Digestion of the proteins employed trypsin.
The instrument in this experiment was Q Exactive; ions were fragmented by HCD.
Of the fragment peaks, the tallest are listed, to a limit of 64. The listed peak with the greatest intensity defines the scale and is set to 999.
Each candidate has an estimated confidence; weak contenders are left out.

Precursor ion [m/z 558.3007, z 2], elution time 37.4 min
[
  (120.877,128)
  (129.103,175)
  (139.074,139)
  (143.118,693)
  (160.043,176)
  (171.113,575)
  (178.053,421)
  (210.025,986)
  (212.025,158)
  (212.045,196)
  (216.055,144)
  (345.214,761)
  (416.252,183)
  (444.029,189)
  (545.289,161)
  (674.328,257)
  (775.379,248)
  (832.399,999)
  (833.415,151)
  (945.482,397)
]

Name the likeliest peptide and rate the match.
GLLGTEEAPTK (prob. 99%)

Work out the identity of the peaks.
832.399: y8 | 345.214: y3 | 143.118: a2 | 171.113: b2 | 945.482: y9 | 674.328: y6 | 775.379: y7 | 416.252: y4 | 129.103: y1-H2O | 545.289: y5

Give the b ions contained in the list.
b2.

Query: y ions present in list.
y3, y4, y5, y6, y7, y8 and y9.

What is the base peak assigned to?
The ion y8 accounts for m/z 832.399: the last 8 residues (GTEEAPTK), charge 1+.

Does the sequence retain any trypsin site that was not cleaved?
Missed sites: 0.